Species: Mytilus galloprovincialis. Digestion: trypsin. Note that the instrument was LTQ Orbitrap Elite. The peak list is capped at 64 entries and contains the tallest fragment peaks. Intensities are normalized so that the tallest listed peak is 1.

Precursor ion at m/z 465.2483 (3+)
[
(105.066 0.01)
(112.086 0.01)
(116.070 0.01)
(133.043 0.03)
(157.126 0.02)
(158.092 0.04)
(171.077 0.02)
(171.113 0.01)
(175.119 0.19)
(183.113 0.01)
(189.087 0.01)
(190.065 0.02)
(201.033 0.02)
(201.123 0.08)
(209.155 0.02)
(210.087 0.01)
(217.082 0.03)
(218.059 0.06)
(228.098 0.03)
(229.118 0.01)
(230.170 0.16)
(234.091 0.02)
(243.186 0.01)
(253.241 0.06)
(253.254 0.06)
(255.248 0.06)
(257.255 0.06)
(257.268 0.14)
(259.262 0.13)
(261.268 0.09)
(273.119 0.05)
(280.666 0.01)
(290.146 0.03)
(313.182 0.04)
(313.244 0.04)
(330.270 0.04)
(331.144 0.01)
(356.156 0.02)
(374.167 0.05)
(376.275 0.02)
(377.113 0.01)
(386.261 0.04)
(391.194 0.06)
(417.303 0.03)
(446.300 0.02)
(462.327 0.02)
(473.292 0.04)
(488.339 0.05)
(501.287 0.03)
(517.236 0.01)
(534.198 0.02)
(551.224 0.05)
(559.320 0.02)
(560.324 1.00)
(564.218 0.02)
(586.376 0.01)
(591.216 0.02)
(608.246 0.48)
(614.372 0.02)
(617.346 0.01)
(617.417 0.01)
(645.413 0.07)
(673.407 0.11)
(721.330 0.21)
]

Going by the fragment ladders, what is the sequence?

The 3+ precursor ion, m/z 465.2483, has neutral mass 1392.723 Da.

y ladder as read from the C-terminus, with water plus a proton (19.018) as the base:
y1 175.119: +156.101 = R
y2 290.146: +115.027 = D
y3 391.194: +101.048 = T
y4 551.224: +160.030 = C(+57.02)
y5 608.246: +57.022 = G
y6 721.330: +113.084 = L/I
Delta mass, final y ion to intact peptide (MH+): 672.40 = an unread stretch

b series from the N-terminal end, starting value H+ (1.007):
b? 560.324: +559.317 = an unread stretch
b? 673.407: +113.083 = L/I

Result: [gap 559.317]LLGC[+57.0215]TDR, incomplete where a mass is shown. L = Leu or Ile.

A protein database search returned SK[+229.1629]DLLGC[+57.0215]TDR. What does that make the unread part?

559.317 Da is SK[+229.1629]D, whose residues add up to 559.317.
Calculated mass 1392.723 Da; observed 1392.723 Da.

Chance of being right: 0.99
Fragment annotation: R-NH3 immonium (112.086), C(cam) immonium (133.043), y1-NH3+ (158.092), internal LG (171.113), y1+ (175.119), internal TD-CO (189.087), internal GC[+57.0215]-CO (190.065), internal DL-CO (201.123), internal TD (217.082), internal GC[+57.0215] (218.059), internal DL (229.118), tag ion (230.170), y2-NH3+ (273.119), b3++ (280.666), y2+ (290.146), internal LGC[+57.0215] (331.144), y3-NH3+ (374.167), internal C[+57.0215]TD (377.113), y3+ (391.194), a2+ (417.303), internal K[+229.1629]D (473.292), y4-NH3+ (534.198), y4+ (551.224), b3+ (560.324), internal K[+229.1629]DL (586.376), y5-NH3+ (591.216), y5+ (608.246), a4+ (645.413), b4+ (673.407), y6+ (721.330)